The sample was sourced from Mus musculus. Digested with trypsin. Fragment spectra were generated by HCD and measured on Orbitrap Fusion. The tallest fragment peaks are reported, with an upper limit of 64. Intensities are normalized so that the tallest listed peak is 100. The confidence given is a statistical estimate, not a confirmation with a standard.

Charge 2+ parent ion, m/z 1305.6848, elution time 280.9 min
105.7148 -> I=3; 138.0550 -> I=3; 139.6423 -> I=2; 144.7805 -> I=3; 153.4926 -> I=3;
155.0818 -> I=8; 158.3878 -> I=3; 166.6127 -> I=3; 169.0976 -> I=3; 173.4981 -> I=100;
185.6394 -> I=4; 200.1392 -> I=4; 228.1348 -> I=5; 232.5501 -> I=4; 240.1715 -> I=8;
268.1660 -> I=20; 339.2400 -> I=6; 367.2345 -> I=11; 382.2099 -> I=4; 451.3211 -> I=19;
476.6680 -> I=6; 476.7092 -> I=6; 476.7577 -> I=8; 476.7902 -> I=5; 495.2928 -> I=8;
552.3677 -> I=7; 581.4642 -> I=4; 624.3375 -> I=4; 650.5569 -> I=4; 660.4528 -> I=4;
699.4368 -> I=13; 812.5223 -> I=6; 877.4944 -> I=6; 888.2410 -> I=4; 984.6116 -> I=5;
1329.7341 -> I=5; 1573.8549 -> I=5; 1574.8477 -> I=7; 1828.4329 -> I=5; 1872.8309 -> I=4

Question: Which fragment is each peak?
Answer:
451.3211  y1 +K(+304.21)
552.3677  y2 +T
699.4368  y3 +F
812.5223  y4 +L
984.6116  y6 +AT
1329.7341  y9 +SEE
1573.8549  y11 +PF
228.1348  b2 +NL
382.2099  b4 +PG
495.2928  b5 +L
200.1392  a2
268.1660  internal LPG
367.2345  internal PGLV
624.3375  internal PGLVQE
1574.8477  y11 isotope

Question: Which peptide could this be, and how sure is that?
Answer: NLPGLVQEGEPFSEEATLFTK(+304.21), 99%

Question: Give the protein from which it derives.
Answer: Staphylococcal nuclease domain-containing protein 1 (Snd1, Q78PY7), residues 566 to 586.